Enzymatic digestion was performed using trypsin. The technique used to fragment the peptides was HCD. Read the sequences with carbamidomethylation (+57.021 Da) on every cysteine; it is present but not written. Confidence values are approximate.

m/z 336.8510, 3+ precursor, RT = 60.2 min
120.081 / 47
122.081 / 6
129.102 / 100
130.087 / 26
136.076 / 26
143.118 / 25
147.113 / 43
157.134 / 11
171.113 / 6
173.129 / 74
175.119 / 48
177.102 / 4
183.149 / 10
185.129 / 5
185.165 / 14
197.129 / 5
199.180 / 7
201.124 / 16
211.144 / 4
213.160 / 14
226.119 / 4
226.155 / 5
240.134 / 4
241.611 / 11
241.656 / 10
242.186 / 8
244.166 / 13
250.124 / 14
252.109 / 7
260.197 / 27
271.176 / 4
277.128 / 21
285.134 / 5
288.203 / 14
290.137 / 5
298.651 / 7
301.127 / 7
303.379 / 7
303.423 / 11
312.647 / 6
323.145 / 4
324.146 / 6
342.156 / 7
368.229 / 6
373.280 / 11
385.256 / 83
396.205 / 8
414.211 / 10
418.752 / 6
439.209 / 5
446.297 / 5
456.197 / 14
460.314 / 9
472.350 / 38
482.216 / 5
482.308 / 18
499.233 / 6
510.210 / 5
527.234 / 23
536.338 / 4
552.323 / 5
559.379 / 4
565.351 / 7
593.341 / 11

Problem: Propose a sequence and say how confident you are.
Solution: GFHNAPPLR (prob. 0.99)

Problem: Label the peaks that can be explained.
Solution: 120.081 (F immonium), 175.119 (y1), 177.102 (a2), 241.656 (y4++), 271.176 (y2-NH3), 288.203 (y2), 312.647 (b6++), 323.145 (HNA internal), 324.146 (b3-H2O), 342.156 (b3), 368.229 (y3-NH3), 385.256 (y3), 456.197 (b4), 482.308 (y4), 510.210 (b5-NH3), 527.234 (b5)

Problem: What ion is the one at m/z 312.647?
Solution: That peak, m/z 312.647, is b6++: the first 6 residues (GFHNAP), charge 2+.

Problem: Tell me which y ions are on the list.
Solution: y1, y2, y3 and y4.

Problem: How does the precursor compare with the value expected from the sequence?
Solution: The calculated m/z comes out at 336.8506, for an error of +1.1 ppm.

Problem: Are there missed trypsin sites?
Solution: It has none.